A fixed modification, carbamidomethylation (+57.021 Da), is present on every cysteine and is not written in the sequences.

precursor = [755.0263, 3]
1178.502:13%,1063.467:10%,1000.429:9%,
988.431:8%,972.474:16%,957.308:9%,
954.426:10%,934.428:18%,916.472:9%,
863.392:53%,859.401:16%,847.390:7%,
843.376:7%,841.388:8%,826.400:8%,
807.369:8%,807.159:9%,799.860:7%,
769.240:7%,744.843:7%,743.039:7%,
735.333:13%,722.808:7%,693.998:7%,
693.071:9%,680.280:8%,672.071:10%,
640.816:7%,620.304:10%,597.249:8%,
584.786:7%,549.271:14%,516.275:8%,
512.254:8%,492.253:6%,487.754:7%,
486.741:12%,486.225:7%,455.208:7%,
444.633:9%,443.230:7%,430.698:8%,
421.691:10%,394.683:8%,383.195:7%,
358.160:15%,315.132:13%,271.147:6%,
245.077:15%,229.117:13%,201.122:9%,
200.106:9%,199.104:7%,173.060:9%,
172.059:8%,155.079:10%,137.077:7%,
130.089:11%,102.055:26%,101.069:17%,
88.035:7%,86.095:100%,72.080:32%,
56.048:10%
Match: QSLDNVMAILDEAGADAGDVMK
ID confidence: fairly confident
Mods: none | Chemical formula: C93H155N25O36S2 | Calculated mass: 2262.0508 Da | Precursor error: +2.8 ppm | Explained intensity: 56% | Bond coverage: 10 of 21 | Measured neutral mass: 2262.057 Da
Peak annotations:
1178.502:13% y12,1063.467:10% y11,1000.429:9% ?,
988.431:8% ?,972.474:16% b9,957.308:9% ?,
954.426:10% ?,934.428:18% y10,916.472:9% ?,
863.392:53% y9,859.401:16% b8,847.390:7% ?,
843.376:7% ?,841.388:8% b8-18,826.400:8% ?,
807.369:8% ?,807.159:9% ?,799.860:7% ?,
769.240:7% ?,744.843:7% ?,743.039:7% ?,
735.333:13% y7,722.808:7% ?,693.998:7% ?,
693.071:9% ?,680.280:8% ?,672.071:10% ?,
640.816:7% ?,620.304:10% y6,597.249:8% ?,
584.786:7% ?,549.271:14% y5,516.275:8% ?,
512.254:8% ?,492.253:6% y4,487.754:7% ?,
486.741:12% ?,486.225:7% ?,455.208:7% ?,
444.633:9% ?,443.230:7% ?,430.698:8% ?,
421.691:10% ?,394.683:8% y8-18^2+,383.195:7% ?,
358.160:15% int(LDE),315.132:13% int(AGAD),271.147:6% ?,
245.077:15% int(DE),229.117:13% int(LD),201.122:9% int(SL),
200.106:9% ?,199.104:7% ?,173.060:9% ?,
172.059:8% ?,155.079:10% ?,137.077:7% ?,
130.089:11% y1-17,102.055:26% imm(E),101.069:17% a1,
88.035:7% ?,86.095:100% imm(L/I),72.080:32% imm(V),
56.048:10% ?

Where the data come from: The sample derives from Haloferax mediterranei ATCC 33500. The study characterises the membrane proteome of the haloarchaeon Haloferax mediterranei grown anaerobically with nitrate (denitrifying conditions). Membranes were solubilised with Triton X-100 into micelles, which were enriched for denitrification enzymes by two anion-exchange chromatography steps, and the crude extract and eluates were analysed by LC-MS/MS. Sample conditions: strain: R-4 (ATCC 33500); material: membrane fraction (detergent micelles); genotype: wild type; treatment: anaerobic with 50 mM nitrate (denitrifying); time: 6 days anaerobic incubation; medium: 20% salt water with 0.5% yeast extract; extract: Triton X-100 solubilised membrane proteins; method: reversed-phase peptide LC, positive ESI QTOF, Auto MS/MS. Enzyme: trypsin. Fragmented using CID.